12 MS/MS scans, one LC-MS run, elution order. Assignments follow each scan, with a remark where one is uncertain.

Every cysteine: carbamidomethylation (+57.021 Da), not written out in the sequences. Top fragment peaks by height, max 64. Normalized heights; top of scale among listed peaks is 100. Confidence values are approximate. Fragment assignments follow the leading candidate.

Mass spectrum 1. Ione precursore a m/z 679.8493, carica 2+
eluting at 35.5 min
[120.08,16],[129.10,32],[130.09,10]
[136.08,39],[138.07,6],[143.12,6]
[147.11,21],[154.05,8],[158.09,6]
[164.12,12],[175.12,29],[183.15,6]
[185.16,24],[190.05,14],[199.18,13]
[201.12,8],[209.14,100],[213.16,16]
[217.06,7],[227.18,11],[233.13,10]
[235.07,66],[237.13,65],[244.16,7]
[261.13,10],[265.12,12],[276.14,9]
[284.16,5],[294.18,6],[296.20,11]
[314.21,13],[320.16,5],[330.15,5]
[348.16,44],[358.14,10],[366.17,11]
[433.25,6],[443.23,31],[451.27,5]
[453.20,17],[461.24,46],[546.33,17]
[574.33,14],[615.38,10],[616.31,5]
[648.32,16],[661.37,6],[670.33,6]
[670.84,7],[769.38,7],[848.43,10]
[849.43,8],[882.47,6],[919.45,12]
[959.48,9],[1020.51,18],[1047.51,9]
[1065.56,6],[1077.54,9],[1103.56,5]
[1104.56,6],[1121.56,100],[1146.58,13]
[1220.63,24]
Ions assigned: imm(F) at 120.08, imm(Y) at 136.08, y1-NH3 at 158.09, y1 at 175.12, a2 at 209.14, b2 at 237.13, p-NH3^2 at 670.84, y6 at 848.43, y8 at 1020.51, y9-H2O at 1103.56, y9-H2O M+1 at 1104.56, y9 at 1121.56, y10 at 1220.63
Best candidate: HVTTAYFTYVR selected as M+1
Est. probability: 99%

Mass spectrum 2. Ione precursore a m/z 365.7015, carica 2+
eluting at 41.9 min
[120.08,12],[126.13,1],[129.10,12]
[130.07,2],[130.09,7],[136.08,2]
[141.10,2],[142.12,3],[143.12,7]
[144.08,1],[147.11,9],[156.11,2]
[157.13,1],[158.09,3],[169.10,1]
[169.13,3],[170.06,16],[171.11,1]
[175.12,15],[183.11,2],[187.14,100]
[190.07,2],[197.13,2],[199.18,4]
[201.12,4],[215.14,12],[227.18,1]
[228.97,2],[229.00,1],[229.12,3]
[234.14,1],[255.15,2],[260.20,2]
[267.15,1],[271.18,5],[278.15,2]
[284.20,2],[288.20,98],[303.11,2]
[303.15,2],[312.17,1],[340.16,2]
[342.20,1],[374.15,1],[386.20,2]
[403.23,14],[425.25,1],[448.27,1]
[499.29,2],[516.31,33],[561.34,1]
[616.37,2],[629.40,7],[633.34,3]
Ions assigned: y1-H2O at 129.10, y1-NH3 at 130.09, a2 at 141.10, y1 at 147.11, b2 at 169.10, y2 at 260.20, y6 at 633.34
Best candidate: PACAALK
Est. probability: 55%

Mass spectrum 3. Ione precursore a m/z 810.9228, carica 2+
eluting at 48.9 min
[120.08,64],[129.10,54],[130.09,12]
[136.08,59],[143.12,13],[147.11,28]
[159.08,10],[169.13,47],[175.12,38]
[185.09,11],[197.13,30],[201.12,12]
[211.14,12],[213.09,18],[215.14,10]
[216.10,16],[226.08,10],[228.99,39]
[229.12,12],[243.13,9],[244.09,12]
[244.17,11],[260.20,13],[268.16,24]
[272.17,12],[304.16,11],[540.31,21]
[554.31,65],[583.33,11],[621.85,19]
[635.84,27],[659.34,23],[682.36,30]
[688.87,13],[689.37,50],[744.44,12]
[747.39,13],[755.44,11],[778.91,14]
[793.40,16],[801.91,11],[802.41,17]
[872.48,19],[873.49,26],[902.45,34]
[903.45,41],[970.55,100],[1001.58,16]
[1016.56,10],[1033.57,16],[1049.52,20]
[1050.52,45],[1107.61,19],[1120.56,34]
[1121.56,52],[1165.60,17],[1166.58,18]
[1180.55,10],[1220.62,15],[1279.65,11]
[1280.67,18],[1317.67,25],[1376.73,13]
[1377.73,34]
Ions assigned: imm(F) at 120.08, a2 at 129.10, imm(Y) at 136.08, y1 at 175.12, int PVA at 268.16, b3 at 304.16, y6 at 682.36, p-NH3^2 at 801.91, p-NH3^2 M+1 at 802.41, y8 at 902.45, y8 M+1 at 903.45, y9 at 1049.52, y9 M+1 at 1050.52, y10 at 1120.56, y10 M+1 at 1121.56
Best candidate: VGFPVAFGYPTHTAR selected as M+1
Est. probability: 70%

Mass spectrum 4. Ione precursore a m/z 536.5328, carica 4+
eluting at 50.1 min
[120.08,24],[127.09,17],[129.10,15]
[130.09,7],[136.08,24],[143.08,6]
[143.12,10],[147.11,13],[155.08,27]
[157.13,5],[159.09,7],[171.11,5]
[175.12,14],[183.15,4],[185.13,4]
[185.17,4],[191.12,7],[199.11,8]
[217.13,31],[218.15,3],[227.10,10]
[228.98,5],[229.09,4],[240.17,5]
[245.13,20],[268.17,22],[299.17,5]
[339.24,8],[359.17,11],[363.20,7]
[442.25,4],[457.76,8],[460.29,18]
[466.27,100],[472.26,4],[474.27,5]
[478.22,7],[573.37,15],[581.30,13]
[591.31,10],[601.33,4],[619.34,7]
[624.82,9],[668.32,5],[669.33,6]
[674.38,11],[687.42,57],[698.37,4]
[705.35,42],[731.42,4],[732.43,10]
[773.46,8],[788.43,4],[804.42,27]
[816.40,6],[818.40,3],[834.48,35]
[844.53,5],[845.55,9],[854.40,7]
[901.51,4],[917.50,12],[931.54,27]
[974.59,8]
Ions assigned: imm(F) at 120.08, y1-H2O at 129.10, y1-NH3 at 130.09, imm(Y) at 136.08, y1 at 147.11, y2 at 218.15, y10^2 at 581.30, b5-H2O at 601.33, b5 at 619.34, y11^2 at 624.82, b6 at 732.43, y7 at 818.40
Best candidate: K(me)FLESLYSPFVGREEEAK
Est. probability: 35%
Other contenders: KFLE(me)SLYSPFVGREEEAK, probability 5%

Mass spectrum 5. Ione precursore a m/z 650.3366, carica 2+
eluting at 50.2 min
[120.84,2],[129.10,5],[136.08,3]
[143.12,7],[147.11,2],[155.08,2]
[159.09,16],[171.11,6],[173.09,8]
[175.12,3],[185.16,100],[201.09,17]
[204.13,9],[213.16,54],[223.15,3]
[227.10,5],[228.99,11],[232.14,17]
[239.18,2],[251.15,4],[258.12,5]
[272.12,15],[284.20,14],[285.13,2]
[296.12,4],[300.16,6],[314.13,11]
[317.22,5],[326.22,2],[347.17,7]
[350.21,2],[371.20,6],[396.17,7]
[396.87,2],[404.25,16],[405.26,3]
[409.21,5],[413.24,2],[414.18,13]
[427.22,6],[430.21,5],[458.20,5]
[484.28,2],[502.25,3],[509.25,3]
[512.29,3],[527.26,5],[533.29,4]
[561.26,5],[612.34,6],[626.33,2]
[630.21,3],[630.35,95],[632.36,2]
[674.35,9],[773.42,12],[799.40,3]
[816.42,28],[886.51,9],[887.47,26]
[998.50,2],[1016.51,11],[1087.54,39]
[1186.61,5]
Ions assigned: y1 at 175.12, y2 at 232.14, y3 at 347.17, b3-H2O at 396.17, b3 at 414.18, b4-H2O at 509.25, y9^2 at 512.29, b4 at 527.26, y5 at 561.26, b5 at 626.33, y6 at 674.35, y7 at 773.42, y8 at 886.51
Best candidate: EFHLVLVDN(deam)GR
Est. probability: 90%

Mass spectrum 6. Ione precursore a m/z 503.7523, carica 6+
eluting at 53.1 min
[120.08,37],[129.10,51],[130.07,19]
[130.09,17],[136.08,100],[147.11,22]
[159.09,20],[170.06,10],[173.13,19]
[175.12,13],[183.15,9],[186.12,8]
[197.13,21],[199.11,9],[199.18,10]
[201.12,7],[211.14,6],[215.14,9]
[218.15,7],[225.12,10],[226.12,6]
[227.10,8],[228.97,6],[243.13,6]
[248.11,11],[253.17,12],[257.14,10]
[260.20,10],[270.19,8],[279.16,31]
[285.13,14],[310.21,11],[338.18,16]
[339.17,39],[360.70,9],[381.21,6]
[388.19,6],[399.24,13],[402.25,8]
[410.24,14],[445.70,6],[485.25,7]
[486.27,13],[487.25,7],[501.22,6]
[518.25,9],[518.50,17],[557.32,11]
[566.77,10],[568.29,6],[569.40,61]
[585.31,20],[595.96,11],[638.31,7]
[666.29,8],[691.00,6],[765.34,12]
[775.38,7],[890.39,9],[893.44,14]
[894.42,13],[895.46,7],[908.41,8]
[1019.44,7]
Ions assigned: imm(F) at 120.08, y1-H2O at 129.10, y1-NH3 at 130.09, imm(Y) at 136.08, y1 at 147.11, imm(W) at 159.09, y2-NH3 at 201.12, y2 at 218.15, b2-NH3 at 253.17, b2 at 270.19, int SIH at 338.18, y3 at 381.21, y6^2 at 388.19, b3 at 399.24, y7^2 at 445.70, int SIHF at 485.25, y8-H2O^2 at 501.22, a4 at 557.32, b4-NH3 at 568.29, b4 at 585.31, y15^3 at 595.96, y5 at 638.31, y6 at 775.38, y7 at 890.39, y15^2 at 893.44, y8 at 1019.44
Best candidate: LREWYSIHFPEADK(me)LVEDHEQYAK
Est. probability: 15%
Other contenders: LREWYSIHFPEAD(me)KLVEDHEQYAK, probability 10%; LREWYSIHFPE(me)ADKLVEDHEQYAK, probability 5%

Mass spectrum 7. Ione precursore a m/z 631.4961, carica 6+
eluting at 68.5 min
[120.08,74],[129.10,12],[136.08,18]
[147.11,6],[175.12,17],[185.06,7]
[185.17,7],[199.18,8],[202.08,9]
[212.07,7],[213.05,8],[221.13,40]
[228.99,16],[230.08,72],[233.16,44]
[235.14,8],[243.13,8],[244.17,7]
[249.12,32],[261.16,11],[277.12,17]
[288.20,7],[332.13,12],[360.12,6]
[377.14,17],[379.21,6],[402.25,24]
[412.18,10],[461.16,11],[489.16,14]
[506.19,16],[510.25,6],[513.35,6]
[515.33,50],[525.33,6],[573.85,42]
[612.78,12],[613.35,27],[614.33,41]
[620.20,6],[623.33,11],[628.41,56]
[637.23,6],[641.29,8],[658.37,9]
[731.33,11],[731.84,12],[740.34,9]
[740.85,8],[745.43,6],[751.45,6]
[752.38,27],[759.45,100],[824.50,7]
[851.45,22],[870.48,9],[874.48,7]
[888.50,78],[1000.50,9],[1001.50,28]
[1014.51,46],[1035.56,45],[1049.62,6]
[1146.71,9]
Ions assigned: imm(Y) at 136.08, y1 at 175.12, y2 at 288.20, y4 at 513.35, y9^2 at 525.33, y10^2 at 573.85, b12-H2O^2 at 731.84, y13^2 at 751.45, y7 at 824.50, y10 at 1146.71
Best candidate: RSENM(ox)KWYNGPTLEEALDMLEIPPKPVDKPLR selected as M+1
Est. probability: 40%
Other contenders: RSENMKWYNGPTLEEALDM(ox)LEIPPKPVDKPLR selected as M+1, probability 15%; RSENMKW(ox)YNGPTLEEALDMLEIPPKPVDKPLR selected as M+1, probability 10%

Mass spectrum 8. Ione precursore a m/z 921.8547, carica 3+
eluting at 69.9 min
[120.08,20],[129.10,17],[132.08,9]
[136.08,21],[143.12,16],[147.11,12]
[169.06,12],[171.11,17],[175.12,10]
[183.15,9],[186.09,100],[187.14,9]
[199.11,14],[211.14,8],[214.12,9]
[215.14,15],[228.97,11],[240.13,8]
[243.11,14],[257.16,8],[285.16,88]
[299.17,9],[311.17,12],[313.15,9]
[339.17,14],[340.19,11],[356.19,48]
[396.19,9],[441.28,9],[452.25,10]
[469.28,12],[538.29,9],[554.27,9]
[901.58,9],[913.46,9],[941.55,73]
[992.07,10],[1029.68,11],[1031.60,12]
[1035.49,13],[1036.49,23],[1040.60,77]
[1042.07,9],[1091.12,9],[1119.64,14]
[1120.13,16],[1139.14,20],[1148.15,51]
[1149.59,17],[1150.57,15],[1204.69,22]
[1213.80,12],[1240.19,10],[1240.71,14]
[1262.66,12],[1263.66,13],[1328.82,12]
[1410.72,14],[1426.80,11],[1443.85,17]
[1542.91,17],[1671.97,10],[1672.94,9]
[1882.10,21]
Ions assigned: y1-H2O at 129.10, int VA-CO at 143.12, y1 at 147.11, b2-NH3 at 169.06, int VA at 171.11, int PL-CO at 183.15, b2 at 186.09, int TP at 199.11, int PL at 211.14, int NV at 214.12, a3 at 257.16, b3 at 285.16, int ALGG at 299.17, int GGTP at 313.15, b4-NH3 at 339.17, int PLE at 340.19, b4 at 356.19, a5 at 441.28, b5-NH3 at 452.25, b5 at 469.28, int PTPLE at 538.29, y8 at 901.58, y17^2 at 941.55, y18^2 at 992.07, y9 at 1029.68, y19-H2O^2 at 1031.60, y19^2 at 1040.60, y20^2 at 1091.12, y21^2 at 1119.64, y22-H2O^2 at 1139.14, y22^2 at 1148.15, y23^2 at 1204.69, y11 at 1213.80, y24^2 at 1240.19, y12 at 1328.82, y13-NH3 at 1426.80, y13 at 1443.85, y14 at 1542.91, y15 at 1671.97, y17 at 1882.10
Best candidate: ANVALGGTPTPLEVDDALKETVLK(me)AVK
Est. probability: 60%
Other contenders: ANVALGGTPTPLEVDDALKE(me)TVLKAVK, probability 20%

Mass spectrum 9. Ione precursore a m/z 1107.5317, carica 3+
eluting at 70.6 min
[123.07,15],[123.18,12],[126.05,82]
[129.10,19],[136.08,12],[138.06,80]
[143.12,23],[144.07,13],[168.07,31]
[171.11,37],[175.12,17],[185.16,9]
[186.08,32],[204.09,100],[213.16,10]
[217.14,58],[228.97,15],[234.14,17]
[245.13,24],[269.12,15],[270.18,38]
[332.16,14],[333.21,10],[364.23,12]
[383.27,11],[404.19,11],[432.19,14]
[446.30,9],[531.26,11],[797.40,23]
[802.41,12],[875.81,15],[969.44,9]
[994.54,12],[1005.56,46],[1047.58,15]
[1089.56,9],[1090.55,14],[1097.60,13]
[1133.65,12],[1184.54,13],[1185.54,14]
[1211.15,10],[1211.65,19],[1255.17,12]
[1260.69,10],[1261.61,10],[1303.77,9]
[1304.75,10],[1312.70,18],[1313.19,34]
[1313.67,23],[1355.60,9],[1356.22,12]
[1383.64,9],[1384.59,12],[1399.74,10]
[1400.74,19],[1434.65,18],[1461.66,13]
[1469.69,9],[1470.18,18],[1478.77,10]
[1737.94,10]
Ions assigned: imm(Y) at 136.08, a2 at 143.12, b2 at 171.11, y1 at 175.12, b3 at 270.18, b4 at 383.27, y7 at 797.40, y9 at 969.44, y11 at 1184.54, y11 M+1 at 1185.54
Best candidate: AVVLATGGMGMLYAHTTN(deam)AYINTGDGYSMALR
Est. probability: 45%
Other contenders: AVVLATGGMGMLYAHTTNAYIN(deam)TGDGYSMALR, probability 10%

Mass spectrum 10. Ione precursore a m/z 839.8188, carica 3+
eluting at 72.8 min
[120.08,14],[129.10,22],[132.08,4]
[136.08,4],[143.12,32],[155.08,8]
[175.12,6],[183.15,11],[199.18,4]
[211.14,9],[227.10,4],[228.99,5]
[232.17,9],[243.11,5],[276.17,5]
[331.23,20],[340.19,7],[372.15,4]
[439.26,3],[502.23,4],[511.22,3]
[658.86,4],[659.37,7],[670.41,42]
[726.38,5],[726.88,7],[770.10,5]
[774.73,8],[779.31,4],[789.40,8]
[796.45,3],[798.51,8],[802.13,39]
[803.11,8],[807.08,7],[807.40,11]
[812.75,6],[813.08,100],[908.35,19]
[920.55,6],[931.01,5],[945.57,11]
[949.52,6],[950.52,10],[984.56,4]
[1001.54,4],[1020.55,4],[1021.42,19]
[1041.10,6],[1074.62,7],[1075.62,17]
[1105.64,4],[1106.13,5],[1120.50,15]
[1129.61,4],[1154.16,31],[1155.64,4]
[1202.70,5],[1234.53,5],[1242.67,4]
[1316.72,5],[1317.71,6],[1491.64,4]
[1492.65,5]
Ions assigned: y1 at 175.12, a2 at 183.15, b2 at 211.14, y20^3 at 802.13, y15^2 at 920.55, y16^2 at 984.56, y8 at 1001.54, b9 at 1020.55, y17^2 at 1041.10, y18^2 at 1105.64, y9 at 1129.61, y19^2 at 1154.16, y20^2 at 1202.70, y10 at 1242.67
Best candidate: IPPELQTQLLK(me)LQQLQSQLER
Est. probability: 35%

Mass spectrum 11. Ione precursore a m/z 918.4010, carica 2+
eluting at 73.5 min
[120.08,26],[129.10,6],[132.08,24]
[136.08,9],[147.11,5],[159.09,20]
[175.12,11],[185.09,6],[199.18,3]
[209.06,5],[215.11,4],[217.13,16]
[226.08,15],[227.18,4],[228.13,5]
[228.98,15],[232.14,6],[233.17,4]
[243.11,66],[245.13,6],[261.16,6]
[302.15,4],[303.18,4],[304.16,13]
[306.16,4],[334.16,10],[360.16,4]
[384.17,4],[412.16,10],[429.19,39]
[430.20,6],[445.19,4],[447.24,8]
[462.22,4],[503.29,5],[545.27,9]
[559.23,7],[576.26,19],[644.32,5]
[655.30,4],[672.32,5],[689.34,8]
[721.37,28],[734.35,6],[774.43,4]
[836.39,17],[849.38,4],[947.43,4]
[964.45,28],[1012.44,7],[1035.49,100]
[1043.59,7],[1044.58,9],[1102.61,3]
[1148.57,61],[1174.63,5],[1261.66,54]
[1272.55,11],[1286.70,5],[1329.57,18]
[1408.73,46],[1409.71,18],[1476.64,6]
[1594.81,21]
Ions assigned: imm(F) at 120.08, imm(Y) at 136.08, imm(W) at 159.09, y1 at 175.12, y2 at 304.16, b3 at 360.16, y5 at 734.35, y6 at 849.38, y7 at 1012.44, y9 at 1272.55, y10 at 1329.57, y11 at 1476.64
Best candidate: FDPFGPYYDW(ox)IDER
Est. probability: 40%

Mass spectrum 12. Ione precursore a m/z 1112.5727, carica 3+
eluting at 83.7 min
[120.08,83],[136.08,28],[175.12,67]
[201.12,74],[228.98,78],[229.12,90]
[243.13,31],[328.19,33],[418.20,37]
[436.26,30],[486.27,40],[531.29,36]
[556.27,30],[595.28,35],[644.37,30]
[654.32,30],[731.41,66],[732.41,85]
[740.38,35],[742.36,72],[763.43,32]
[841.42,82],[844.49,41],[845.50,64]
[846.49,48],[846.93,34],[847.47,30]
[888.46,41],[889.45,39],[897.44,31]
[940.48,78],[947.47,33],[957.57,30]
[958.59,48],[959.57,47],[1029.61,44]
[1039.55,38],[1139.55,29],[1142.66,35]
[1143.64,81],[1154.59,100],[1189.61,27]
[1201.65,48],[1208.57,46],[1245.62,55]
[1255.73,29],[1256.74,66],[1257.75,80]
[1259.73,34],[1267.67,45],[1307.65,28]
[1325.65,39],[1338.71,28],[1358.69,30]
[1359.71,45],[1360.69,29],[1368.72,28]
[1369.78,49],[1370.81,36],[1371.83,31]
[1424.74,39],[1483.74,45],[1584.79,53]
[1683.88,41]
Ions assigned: imm(F) at 120.08, y1 at 175.12, int LDV at 328.19, int PPGAI at 436.26, y5 at 595.28, b8-NH3 at 731.41, b8-NH3 M+1 at 732.41, y6 at 742.36, y7 at 841.42, y8 at 940.48, y9 at 1039.55, y10 at 1154.59, y21-NH3^2 at 1208.57, y11 at 1267.67, y12 at 1368.72, y13 at 1483.74, y14 at 1584.79, y15 at 1683.88
Best candidate: NVVPPGAIGPFCLESIVTDTLDVVVFEFSGR selected as M+1
Est. probability: 85%

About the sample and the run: Sample conditions: organism: Metallosphaera javensis; material: whole cells; treatment: none (host monoculture). Digest: trypsin. The instrument in this experiment was Orbitrap Exploris 480; ions were fragmented by HCD.